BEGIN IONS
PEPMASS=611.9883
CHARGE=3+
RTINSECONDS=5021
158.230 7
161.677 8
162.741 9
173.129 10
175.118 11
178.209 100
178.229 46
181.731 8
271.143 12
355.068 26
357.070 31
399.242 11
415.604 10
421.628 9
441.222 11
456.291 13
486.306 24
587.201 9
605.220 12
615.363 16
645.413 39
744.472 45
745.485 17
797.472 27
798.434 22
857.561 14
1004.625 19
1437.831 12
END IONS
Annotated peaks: 175.118 = y(1) +R, 744.472 = y(5), 857.561 = y(6) +I, 1004.625 = y(7) +F, 615.363 = y(9)++ +PQ, 605.220 = b(6), 587.201 = b(6)-H2O
Matches: {"GPDGYDPQFITK(+114.04)LLR": "highly likely, 90%"}
PTMs: a diglycine remnant of ubiquitin on K12 | Chemical formula: C83H128N22O25 | Calculated monoisotopic mass: 1832.9421 Da | Bond coverage: 5 of 14 | Protein's organism: Homo sapiens | Measured neutral mass: 1832.943 Da

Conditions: Species of origin: Homo sapiens. Sample details: strain: HEK293T; material: cells; genotype: mysterin RING finger mutant (H4014N) overexpression; extract: K-ε-GG ubiquitin remnant peptide enrichment. Enzymatic digestion was performed using trypsin. MS/MS on Orbitrap Fusion Lumos, fragmentation by HCD.